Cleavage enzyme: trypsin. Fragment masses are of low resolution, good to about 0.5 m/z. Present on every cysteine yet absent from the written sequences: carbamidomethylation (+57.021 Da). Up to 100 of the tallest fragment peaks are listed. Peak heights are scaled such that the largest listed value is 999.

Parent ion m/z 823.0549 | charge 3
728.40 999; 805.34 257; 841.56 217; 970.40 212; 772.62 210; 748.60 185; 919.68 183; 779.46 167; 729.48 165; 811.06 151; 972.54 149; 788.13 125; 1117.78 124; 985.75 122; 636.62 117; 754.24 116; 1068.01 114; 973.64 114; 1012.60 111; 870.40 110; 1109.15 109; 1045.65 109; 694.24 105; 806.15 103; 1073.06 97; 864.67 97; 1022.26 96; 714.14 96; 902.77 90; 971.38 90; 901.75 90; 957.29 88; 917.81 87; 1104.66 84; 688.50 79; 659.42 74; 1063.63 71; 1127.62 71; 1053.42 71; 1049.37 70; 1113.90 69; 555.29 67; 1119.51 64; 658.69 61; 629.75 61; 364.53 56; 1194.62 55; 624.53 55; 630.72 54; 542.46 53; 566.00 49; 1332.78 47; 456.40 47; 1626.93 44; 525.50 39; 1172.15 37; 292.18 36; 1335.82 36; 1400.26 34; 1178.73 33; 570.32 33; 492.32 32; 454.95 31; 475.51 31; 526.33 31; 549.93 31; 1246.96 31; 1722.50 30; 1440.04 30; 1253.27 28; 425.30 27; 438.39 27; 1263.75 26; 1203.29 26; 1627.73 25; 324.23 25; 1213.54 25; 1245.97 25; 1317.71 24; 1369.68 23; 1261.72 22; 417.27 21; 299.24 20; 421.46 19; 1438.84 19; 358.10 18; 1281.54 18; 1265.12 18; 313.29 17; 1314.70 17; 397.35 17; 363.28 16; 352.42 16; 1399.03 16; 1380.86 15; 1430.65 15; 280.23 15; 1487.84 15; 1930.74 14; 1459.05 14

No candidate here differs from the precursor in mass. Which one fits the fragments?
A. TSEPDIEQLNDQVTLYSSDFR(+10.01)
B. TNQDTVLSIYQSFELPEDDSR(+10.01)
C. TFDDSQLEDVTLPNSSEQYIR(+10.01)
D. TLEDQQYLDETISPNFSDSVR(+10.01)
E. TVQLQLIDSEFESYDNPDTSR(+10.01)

Result: B, TNQDTVLSIYQSFELPEDDSR(+10.01). Matched ions (b and y): 2 for A, 14 for B, 6 for C, 2 for D and 2 for E.

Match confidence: confident, 99%
Peak labels: 542.46: b(5)-H2O, 659.42: b(6), 728.40: y(6), 729.48: y(6) M+1, 748.60: y(12)++, 772.62: b(7), 805.34: y(13)++ or b(14)-H2O++, 841.56: y(7), 870.40: b(15)++, 970.40: y(8), 971.38: y(8) M+1, 972.54: b(9), 973.64: b(9) M+1, 1117.78: y(9) or y(19)-H2O++, 1263.75: b(11), 1626.93: b(14), 1627.73: b(14) M+1